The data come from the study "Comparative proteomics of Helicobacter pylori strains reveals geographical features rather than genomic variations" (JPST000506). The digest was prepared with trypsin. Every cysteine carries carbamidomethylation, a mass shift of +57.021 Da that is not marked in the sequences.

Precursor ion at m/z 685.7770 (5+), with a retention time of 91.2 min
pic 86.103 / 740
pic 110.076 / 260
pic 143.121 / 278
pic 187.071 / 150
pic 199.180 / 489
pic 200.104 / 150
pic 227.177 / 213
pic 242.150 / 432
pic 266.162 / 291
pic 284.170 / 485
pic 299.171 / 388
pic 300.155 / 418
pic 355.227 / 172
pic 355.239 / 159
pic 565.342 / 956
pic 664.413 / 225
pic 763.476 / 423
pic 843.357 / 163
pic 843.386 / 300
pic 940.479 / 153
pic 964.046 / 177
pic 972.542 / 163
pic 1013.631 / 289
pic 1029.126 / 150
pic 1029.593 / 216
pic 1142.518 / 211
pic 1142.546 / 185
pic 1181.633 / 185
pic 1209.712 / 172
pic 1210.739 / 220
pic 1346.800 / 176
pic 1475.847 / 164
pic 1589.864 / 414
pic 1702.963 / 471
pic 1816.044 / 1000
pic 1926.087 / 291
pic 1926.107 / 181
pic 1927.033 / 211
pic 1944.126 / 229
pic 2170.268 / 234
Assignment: GIQAQETDLGELIIQLINEHPVHIVVPAIHK, 99%
Molecular formula: C155H254N42O45
Calculated monoisotopic mass: 3423.8878 Da
Intensity explained: 66%
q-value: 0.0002
Matched peaks: 284.170 is y2, 565.342 is y5, 664.413 is y6, 763.476 is y7, 1013.631 is y9, 1346.800 is y12, 1475.847 is y13, 1589.864 is y14, 1702.963 is y15, 1816.044 is y16, 1944.126 is y17, 2170.268 is y19, 299.171 is b3, 843.386 is b8, 1142.546 is b11, 266.162 is y2-H2O, 1926.107 is y17-H2O, 964.046 is y17-NH3++, 143.121 is a2, 187.071 is int. GE, 200.104 is int. QA, 242.150 is int. IQ, 300.155 is int. LGE